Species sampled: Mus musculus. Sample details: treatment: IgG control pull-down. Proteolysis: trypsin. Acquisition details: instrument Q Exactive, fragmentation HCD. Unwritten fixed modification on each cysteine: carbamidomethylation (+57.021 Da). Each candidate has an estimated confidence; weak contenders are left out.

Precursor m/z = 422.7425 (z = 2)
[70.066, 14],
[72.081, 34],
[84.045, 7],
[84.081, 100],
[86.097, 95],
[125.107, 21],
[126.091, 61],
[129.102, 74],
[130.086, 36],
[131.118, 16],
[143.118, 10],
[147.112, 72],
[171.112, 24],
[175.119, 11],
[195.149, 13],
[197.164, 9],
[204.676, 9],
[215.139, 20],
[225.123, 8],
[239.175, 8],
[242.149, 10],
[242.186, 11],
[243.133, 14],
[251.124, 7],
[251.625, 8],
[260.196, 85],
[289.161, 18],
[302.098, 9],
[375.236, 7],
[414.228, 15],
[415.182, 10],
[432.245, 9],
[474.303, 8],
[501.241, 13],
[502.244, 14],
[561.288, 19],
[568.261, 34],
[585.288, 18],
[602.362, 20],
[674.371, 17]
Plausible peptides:
#1 [+42.0106]-KLEGDLK: 0.95
Calculated monoisotopic mass: 843.4702 Da
Precursor mass error: +0.3 ppm
Bonds covered: 5 of 6
Measured neutral mass: 843.470 Da
Residues the ladder does not order: G4-D5
Fragment ions:
ion	m/z
y1	147.112
y2	260.196
y4	432.245
y5	561.288
y6	674.371
b1	171.112
b5	585.288
y1-H2O	129.102
y1-NH3	130.086
y2-H2O	242.186
b5-NH3	568.261
a1	143.118
p-NH3^2	414.228
internal-LE-CO	215.139
internal-LE-H2O	225.123
internal-LE	243.133
internal-EGD	302.098
internal-LEGD	415.182
imm. E-H2O	84.045
imm. K-NH3	84.081
imm. L/I	86.097